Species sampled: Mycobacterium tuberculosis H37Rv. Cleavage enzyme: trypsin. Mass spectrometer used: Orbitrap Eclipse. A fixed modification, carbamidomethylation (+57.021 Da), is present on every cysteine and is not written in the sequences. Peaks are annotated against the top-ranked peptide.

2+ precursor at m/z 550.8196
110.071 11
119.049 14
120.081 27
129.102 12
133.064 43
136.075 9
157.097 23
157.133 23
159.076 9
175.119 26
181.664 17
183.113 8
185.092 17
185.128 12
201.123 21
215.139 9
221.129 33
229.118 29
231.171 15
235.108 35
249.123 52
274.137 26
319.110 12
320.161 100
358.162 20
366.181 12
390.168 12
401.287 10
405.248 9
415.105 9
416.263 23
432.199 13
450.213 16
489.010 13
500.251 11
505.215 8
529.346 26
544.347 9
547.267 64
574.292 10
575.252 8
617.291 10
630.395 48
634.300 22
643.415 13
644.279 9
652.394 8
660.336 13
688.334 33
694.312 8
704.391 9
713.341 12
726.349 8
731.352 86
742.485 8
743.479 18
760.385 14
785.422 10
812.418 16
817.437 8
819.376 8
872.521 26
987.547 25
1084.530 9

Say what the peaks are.
175.119 (y1) | 416.263 (y4) | 529.346 (y5) | 630.395 (y6) | 743.479 (y7) | 872.521 (y8) | 987.547 (y9) | 229.118 (b2) | 358.162 (b3) | 201.123 (a2)

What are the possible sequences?
- LDELTLGLAR | very strong, 99%
Looks chimeric with: APYENLMVPSPSMGR (3+), giving 450.213 (y4) | 547.267 (y5) | 634.300 (y6) | 688.334 (b6) | 731.352 (y7) | 819.376 (b7)